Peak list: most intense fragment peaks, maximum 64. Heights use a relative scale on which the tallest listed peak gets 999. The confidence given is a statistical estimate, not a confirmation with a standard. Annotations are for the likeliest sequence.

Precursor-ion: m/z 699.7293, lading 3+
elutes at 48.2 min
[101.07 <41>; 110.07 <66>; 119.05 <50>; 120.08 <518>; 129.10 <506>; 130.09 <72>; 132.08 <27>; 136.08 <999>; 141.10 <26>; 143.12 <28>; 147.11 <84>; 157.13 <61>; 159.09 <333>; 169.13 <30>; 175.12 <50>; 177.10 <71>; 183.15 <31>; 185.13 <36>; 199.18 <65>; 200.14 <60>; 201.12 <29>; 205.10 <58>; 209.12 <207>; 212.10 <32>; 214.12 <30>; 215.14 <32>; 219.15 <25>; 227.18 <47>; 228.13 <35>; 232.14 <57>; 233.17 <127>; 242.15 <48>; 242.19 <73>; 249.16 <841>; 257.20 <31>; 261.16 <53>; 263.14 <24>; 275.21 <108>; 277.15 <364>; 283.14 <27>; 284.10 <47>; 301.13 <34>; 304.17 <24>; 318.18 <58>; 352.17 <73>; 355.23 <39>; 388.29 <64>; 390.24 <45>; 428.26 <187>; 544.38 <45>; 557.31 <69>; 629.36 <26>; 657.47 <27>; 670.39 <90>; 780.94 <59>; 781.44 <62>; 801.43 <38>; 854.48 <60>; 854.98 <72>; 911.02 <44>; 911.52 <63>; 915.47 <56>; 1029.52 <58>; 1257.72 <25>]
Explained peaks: 147.11 y1, 275.21 y2, 388.29 y3, 544.38 y5, 657.47 y6, 1257.72 y11, 629.36 y11++, 780.94 y14++, 854.48 y15++, 911.02 y16++, 277.15 b2, 390.24 b3, 129.10 y1-H2O, 130.09 y1-NH3, 257.20 y2-H2O, 670.39 y12-NH3++, 249.16 a2, 177.10 int FG-CO, 199.18 int LL-CO, 205.10 int FG, 214.12 int VN, 227.18 int LL, 233.17 int LF-CO, 242.19 int LK, 261.16 int LF, 304.17 int GFV, 318.18 int LFG, 352.17 int FGF, 120.08 immonium F, 136.08 immonium Y, 781.44 y14++ 13C, 854.98 y15++ 13C, 911.52 y16++ 13C
Peptide call: YLLFGFVNNDKEIGVLKK (confidence 99%)
Error: -0.4 ppm; Matched intensity: 72%; Bond coverage: 9 of 17

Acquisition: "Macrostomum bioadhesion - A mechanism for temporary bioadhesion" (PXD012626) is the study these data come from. Organism: Macrostomum lignano. Recorded for this sample: strain: DV1. Protease used: trypsin. Acquired on Q Exactive with HCD.